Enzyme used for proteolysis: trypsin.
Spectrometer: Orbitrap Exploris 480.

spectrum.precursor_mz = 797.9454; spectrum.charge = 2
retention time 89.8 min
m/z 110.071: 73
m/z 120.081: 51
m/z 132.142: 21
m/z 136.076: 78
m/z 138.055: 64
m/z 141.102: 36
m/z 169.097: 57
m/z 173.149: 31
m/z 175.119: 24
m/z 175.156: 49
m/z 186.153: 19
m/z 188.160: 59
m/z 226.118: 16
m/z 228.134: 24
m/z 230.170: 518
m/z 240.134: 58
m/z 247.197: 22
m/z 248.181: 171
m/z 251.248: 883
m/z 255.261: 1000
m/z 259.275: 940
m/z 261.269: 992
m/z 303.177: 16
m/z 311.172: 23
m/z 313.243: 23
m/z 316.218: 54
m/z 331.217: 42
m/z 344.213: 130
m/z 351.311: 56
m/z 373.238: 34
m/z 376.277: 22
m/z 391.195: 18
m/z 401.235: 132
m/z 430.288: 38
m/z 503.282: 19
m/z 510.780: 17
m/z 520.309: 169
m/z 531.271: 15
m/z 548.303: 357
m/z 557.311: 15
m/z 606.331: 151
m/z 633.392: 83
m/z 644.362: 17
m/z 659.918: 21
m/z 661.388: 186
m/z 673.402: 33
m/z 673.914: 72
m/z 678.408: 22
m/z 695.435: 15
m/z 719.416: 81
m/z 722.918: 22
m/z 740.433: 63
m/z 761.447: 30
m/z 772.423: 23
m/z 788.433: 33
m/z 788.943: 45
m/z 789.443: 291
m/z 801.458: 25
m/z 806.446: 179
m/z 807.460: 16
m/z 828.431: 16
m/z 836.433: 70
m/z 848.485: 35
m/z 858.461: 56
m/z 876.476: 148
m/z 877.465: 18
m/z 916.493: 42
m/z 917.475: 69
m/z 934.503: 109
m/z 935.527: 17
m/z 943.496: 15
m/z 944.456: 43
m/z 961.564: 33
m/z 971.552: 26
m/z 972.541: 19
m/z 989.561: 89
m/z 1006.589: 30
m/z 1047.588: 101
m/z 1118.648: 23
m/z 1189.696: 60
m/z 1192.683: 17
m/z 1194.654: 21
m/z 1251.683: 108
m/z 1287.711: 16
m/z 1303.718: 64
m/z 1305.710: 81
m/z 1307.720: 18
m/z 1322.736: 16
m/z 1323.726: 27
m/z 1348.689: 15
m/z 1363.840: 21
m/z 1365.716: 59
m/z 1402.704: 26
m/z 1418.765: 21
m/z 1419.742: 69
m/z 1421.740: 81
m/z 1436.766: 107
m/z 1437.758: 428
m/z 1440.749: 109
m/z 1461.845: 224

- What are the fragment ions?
  m/z 606.331: y3
m/z 719.416: y4
m/z 806.446: y5
m/z 934.503: y6
m/z 1047.588: y7
m/z 1194.654: y8
m/z 1251.683: y9
m/z 344.213: b1
m/z 401.235: b2
m/z 548.303: b3
m/z 661.388: b4
m/z 789.443: b5
m/z 876.476: b6
m/z 989.561: b7
m/z 673.914: b8²⁺
m/z 1461.845: b9
m/z 788.433: y5-H2O
m/z 916.493: y6-H2O
m/z 917.475: y6-NH3
m/z 531.271: b3-NH3
m/z 644.362: b4-NH3
m/z 772.423: b5-NH3
m/z 858.461: b6-H2O
m/z 971.552: b7-H2O
m/z 972.541: b7-NH3
m/z 722.918: b9-NH3²⁺
m/z 316.218: a1
m/z 373.238: a2
m/z 520.309: a3
m/z 633.392: a4
m/z 761.447: a5
m/z 848.485: a6
m/z 961.564: a7
m/z 788.943: p-H2O²⁺
m/z 120.081: immonium F
m/z 230.170: intact tag

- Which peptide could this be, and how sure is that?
  1. [TMT6plex]-NGFIQSLK[TMT6plex]DD - very strong, 99%

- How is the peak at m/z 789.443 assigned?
  The m/z 789.443 peak is b5, meaning the first 5 residues (NGFIQ), charge 1+.

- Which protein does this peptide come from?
  Immunoglobulin G-binding protein A (spa, P38507, Staphylococcus aureus), residues 62 to 71.